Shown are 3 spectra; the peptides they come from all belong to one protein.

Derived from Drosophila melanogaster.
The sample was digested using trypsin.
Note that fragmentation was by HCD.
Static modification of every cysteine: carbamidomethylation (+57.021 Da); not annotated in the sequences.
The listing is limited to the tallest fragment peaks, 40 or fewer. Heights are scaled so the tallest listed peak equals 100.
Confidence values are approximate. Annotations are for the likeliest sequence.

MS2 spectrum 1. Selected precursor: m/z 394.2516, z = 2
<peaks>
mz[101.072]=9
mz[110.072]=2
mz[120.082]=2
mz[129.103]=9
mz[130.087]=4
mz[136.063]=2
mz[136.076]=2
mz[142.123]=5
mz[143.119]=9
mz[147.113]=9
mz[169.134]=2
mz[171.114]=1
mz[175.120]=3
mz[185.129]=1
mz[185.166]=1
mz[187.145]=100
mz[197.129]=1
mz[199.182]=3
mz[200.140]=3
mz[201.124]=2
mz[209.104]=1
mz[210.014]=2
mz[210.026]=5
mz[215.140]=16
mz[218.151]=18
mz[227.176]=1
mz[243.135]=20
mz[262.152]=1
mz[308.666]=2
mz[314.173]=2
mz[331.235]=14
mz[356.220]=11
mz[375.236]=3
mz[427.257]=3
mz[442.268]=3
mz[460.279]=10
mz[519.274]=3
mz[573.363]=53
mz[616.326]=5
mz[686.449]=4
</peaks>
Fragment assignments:
129.103 y1-H2O+
130.087 y1-NH3+
147.113 y1+
185.129 internal IA
187.145 a2+
197.129 b2-H2O+
199.182 internal II-CO
200.140 y2-H2O+
201.124 y2-NH3+
215.140 b2+
218.151 y2+
227.176 internal II
243.135 internal IE
314.173 internal EIA
331.235 y3+
356.220 internal IIE
427.257 internal IEIA
442.268 y4-H2O+
460.279 y4+
573.363 y5+
686.449 y6+
Top candidate: TIIEIAK
Confidence in the match: secure
Runners-up: nothing close

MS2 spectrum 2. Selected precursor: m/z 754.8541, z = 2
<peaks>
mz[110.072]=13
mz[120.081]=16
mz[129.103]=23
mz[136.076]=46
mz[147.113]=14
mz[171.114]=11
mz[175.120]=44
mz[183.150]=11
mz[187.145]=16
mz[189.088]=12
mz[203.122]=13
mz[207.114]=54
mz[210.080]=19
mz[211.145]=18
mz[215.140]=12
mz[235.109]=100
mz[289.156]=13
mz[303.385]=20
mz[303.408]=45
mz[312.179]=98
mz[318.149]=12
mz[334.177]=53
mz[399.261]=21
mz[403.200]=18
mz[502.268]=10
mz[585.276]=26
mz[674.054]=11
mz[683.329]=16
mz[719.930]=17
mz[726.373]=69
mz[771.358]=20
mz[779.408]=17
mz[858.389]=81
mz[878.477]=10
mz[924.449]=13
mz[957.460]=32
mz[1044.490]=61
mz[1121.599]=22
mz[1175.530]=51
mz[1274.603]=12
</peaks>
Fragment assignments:
110.072 Imm-H
136.076 Imm-Y
175.120 y1+
207.114 a2+
235.109 b2+
312.179 y2+
318.149 internal VMS
334.177 b3+
585.276 y5+
771.358 y6+
858.389 y7+
957.460 y8+
1044.490 y9+
1175.530 y10+
1274.603 y11+
Top candidate: AYVMSVSWSADHR
Confidence in the match: secure
Runners-up: nothing close

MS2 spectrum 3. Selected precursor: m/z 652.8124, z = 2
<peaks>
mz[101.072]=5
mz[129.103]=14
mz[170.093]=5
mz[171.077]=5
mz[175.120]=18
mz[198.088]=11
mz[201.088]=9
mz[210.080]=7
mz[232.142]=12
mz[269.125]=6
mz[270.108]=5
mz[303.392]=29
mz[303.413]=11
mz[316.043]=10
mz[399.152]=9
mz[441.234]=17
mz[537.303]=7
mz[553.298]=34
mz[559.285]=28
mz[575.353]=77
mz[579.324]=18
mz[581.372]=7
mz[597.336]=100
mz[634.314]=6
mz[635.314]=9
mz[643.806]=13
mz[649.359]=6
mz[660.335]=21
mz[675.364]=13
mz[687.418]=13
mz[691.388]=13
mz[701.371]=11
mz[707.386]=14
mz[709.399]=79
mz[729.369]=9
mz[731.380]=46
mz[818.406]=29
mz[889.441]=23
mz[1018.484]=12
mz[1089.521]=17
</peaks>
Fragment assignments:
101.072 a1+
175.120 y1+
198.088 b2-H2O+
232.142 y2+
269.125 b3-H2O+
270.108 b3-NH3+
399.152 b4-NH3+
559.285 y5+
643.806 prec-H2O++
660.335 y6+
818.406 y8+
889.441 y9+
1018.484 y10+
1089.521 y11+
Top candidate: QSAEASATPTEGR
Confidence in the match: secure
Runners-up: nothing close

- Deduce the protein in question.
  Dihydrolipoamide acetyltransferase component of pyruvate dehydrogenase complex (Dbct, Q9VXY3).

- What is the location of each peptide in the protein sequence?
  QSAEASATPTEGR (145-157), TIIEIAK (348-354), AYVMSVSWSADHR (423-435).

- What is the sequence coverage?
  Coverage 7% (33/462 residues).